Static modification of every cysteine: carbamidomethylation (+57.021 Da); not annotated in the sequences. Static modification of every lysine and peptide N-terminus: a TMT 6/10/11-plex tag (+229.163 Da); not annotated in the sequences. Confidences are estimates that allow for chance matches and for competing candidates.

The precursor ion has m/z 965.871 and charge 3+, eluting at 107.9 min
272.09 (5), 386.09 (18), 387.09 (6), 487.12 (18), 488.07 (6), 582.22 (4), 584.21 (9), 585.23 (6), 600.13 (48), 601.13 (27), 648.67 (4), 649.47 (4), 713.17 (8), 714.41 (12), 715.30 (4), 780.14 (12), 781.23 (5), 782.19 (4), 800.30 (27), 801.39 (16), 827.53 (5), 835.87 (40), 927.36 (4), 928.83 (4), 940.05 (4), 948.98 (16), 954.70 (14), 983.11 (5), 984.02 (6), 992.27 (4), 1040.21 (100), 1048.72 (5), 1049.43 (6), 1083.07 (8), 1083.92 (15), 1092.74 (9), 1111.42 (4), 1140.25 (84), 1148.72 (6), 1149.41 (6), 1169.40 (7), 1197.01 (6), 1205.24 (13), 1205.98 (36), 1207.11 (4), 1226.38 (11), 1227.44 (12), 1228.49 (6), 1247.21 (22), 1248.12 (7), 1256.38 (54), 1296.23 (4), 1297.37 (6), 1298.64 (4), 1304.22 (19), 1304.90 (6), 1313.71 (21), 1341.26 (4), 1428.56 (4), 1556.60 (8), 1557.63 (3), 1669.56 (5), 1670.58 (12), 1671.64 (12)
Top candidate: LQLPVFLQQMQNPESLSILTNPR
Confidence: very high
Modifications: only the fixed ones
Chemical formula: C127[13C]4H216N33[15N]O37S
Theoretical neutral mass: 2894.5891 Da
Matched intensity: 46%
Bonds covered: 13 of 22
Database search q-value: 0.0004
Protein match: Ubiquilin-4 (Ubqln4, Q99NB8)
Position in protein: 437-459
Precursor neutral mass: 2894.591 Da
Peak identities:
m/z 272.09: y2
m/z 386.09: y3
m/z 487.12: y4
m/z 600.13: y5
m/z 713.17: y6
m/z 800.30: y7
m/z 1226.38: y11
m/z 584.21: b3
m/z 780.14: b5
m/z 927.36: b6
m/z 1040.21: b7
m/z 714.41: b10^2
m/z 1669.56: b12
m/z 835.87: b12^2
m/z 948.98: b14^2
m/z 1148.72: b18^2
m/z 1205.24: b19^2
m/z 582.22: y5-18
m/z 1111.42: y10-18
m/z 1049.43: y18-18^2
m/z 1083.07: b17-18^2
m/z 387.09: y3 iso1
m/z 488.07: y4 iso1
m/z 781.23: b5 iso1
m/z 801.39: y7 iso1

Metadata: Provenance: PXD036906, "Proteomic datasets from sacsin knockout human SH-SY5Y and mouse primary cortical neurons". Source species: Mus musculus. The protein sample was treated with trypsin for digestion. Tandem mass spectra were obtained by CID. MS2 resolution: low (0.5 m/z tolerance).